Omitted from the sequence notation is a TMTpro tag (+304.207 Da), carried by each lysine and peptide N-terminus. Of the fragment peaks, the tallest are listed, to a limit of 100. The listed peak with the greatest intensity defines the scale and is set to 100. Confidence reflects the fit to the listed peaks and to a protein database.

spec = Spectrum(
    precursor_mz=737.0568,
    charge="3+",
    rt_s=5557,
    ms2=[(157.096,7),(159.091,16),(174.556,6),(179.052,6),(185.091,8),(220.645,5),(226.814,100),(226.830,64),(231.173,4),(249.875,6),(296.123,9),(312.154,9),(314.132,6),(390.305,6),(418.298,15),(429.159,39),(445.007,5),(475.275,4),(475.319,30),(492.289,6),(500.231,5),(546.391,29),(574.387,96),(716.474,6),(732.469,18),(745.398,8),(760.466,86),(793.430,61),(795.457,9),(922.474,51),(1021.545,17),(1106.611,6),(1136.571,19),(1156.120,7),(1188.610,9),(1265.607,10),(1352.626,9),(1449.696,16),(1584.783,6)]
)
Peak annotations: {"157.096": "int. GV", "159.091": "immonium W", "185.091": "int. PS", "296.123": "int. PSE-H2O", "314.132": "int. PSE", "390.305": "a(1)", "418.298": "b(1)", "429.159": "int. PSED", "475.319": "b(2)", "492.289": "y(4)", "546.391": "a(3)", "574.387": "b(3)", "732.469": "a(4)", "760.466": "b(4)", "793.430": "y(7)", "922.474": "y(8)", "1021.545": "y(9)", "1136.571": "y(10)", "1188.610": "b(8)", "1265.607": "y(11)", "1449.696": "y(13)"}
Candidates, best first:
  LGVWPSEDVEGPFGFLR [0.99]
Modifications: only the fixed ones | Elemental formula: C98[13C]7H154N22[15N]2O28 | Calculated monoisotopic mass: 2208.1540 Da | Intensity explained: 68% | Bonds covered: 10 of 16 | Protein match: Uncharacterized protein (Bd1948, Q6MLQ9) | Location: 39-55 | Neutral mass: 2208.149 Da | Residues whose order the peaks leave open: P5-S6, G11-F13, G14-R17

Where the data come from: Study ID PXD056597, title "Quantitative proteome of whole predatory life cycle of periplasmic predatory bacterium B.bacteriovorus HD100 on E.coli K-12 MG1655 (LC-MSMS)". Sampled organism(s): Bdellovibrio bacteriovorus HD100. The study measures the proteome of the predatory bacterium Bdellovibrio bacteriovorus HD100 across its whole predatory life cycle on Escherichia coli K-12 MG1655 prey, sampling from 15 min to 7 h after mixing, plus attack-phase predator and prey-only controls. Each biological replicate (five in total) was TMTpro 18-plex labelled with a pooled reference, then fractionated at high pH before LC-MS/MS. The sample: strain: HD100 and K-12 MG1655; material: cell pellet; genotype: wild type; medium: Ca/HEPES buffer. The digestion used trypsin. Instrument used: Orbitrap Fusion Lumos.